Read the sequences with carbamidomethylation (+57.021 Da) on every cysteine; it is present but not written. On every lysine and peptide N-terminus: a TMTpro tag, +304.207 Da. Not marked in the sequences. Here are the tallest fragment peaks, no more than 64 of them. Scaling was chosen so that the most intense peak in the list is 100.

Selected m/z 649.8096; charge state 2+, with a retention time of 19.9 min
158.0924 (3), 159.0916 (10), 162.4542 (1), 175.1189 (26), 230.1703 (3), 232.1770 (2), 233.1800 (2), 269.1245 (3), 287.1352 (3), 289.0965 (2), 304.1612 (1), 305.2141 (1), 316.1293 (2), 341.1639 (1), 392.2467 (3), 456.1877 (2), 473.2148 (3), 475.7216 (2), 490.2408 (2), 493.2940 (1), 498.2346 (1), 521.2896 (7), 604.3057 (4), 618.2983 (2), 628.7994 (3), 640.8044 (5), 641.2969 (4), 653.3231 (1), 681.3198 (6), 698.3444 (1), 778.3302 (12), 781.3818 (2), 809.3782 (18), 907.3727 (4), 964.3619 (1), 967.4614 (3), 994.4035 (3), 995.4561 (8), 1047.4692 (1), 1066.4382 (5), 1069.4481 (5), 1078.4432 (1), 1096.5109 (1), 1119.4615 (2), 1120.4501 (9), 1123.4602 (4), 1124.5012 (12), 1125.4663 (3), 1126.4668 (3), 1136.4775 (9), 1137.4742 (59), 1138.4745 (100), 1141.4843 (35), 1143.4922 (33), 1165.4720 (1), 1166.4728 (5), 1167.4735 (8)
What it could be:
1. SECQWER (prob. 99%)
PTMs: only the fixed ones
Elemental formula: C48[13C]7H84N14[15N]2O18S
Intensity explained: 31%
Backbone bonds with an ion: 6 of 6
From protein: Tetratricopeptide repeat protein 7B (Ttc7b, E9Q6P5)
Position in protein: 19-25
Protein's organism: Mus musculus
What each peak is: 158.0924 = y1-NH3, 159.0916 = W immonium, 175.1189 = y1, 287.1352 = y2-NH3, 304.1612 = y2, 305.2141 = intact tag, 392.2467 = b1, 473.2148 = y3-NH3, 490.2408 = y3, 493.2940 = a2, 521.2896 = b2, 618.2983 = y4, 640.8044 = precursor-H2O++, 641.2969 = precursor-NH3++, 653.3231 = a3, 681.3198 = b3, 778.3302 = y5, 781.3818 = a4, 809.3782 = b4, 907.3727 = y6, 967.4614 = a5, 995.4561 = b5, 1096.5109 = a6, 1124.5012 = b6

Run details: The sample was prepared from Mus musculus. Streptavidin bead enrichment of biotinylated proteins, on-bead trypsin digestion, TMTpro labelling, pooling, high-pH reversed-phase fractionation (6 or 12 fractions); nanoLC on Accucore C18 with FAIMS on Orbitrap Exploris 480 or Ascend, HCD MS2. Recorded for this sample: extract: streptavidin-enriched biotinylated proteins; fraction: fraction 2. The sample was digested using trypsin. For these spectra the fragmentation method was HCD.